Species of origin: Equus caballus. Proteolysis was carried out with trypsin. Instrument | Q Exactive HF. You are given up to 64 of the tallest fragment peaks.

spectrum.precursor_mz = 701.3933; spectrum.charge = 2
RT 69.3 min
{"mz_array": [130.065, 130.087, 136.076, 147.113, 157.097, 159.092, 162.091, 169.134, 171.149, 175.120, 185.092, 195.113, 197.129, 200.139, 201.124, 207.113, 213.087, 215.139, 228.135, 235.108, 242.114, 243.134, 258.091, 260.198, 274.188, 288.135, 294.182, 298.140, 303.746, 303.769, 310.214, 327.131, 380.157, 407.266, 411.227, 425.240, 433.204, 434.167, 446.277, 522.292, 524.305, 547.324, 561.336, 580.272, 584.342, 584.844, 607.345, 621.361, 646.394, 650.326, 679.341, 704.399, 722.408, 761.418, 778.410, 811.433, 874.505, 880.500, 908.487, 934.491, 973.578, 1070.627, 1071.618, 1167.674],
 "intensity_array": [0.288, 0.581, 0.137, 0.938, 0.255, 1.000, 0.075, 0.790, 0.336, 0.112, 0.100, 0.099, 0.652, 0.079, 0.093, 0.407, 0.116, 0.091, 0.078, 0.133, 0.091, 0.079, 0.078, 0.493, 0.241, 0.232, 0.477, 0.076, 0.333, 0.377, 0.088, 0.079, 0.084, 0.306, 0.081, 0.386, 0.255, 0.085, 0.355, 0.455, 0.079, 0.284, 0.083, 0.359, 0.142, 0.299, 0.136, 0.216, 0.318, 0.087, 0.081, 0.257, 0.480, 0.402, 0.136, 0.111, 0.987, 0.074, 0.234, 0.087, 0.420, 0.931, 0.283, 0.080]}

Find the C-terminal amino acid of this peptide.
K, lysine.

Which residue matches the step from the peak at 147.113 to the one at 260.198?
The gap comes to 113.085. The residue that fits is leucine or isoleucine (L/I), residue mass 113.084.

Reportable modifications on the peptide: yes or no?
No, nothing to report.

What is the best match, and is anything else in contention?
FSPPVIDVTWLK [99%]

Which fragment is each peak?
* 147.113 = y1
* 260.198 = y2
* 446.277 = y3
* 547.324 = y4
* 646.394 = y5
* 761.418 = y6
* 874.505 = y7
* 973.578 = y8
* 1070.627 = y9
* 1167.674 = y10
* 584.342 = y10^2+
* 235.108 = b2
* 130.087 = y1-17
* 207.113 = a2
* 157.097 = int(SP-28)
* 169.134 = int(PV-28)
* 185.092 = int(SP)
* 195.113 = int(PP)
* 197.129 = int(PV)
* 201.124 = int(VT)
* 288.135 = int(TW)
* 294.182 = int(PPV)
* 310.214 = int(PVI)
* 407.266 = int(PPVI)
* 425.240 = int(PVID)
* 522.292 = int(PPVID)
* 524.305 = int(PVIDV)
* 621.361 = int(PPVIDV)
* 159.092 = imm(W)
Likely co-fragmented peptide: GMSLNLEPDNVGVVVFGNDK (3+, m/z 702.02): y4 433.204, y5 580.272, y6 679.341, y7 778.410